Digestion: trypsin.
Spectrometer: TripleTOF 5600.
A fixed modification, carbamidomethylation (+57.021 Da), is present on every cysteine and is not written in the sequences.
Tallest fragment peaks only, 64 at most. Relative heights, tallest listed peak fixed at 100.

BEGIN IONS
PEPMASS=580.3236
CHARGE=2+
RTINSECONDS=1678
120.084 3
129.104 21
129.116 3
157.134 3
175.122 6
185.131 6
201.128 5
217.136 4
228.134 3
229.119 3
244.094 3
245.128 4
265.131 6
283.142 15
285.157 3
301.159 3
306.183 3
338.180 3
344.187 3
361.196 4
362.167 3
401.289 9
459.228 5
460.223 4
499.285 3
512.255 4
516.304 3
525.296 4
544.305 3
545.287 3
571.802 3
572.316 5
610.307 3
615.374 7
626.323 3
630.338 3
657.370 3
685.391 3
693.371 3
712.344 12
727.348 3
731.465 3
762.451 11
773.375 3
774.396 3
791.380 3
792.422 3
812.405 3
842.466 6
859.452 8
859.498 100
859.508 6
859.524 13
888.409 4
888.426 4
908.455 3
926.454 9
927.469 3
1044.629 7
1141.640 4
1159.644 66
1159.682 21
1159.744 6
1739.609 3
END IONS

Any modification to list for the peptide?
None to report.

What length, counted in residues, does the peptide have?
It contains 10 residues.

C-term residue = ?
R, arginine.

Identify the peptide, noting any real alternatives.
  DGKPFVDILR (prob. 0.99)

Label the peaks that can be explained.
y1	175.122
b3-18	283.142
y3	401.289
y4-17	499.285
y4	516.304
y5	615.374
b6-18	626.323
y6	762.451
y7-17	842.466
y7	859.508
y9	1044.629
parent	1159.644

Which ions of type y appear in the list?
y1, y3, y4, y5, y6, y7 and y9.

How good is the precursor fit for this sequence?
The m/z should be 580.3271 in theory, so the error is -6.1 ppm.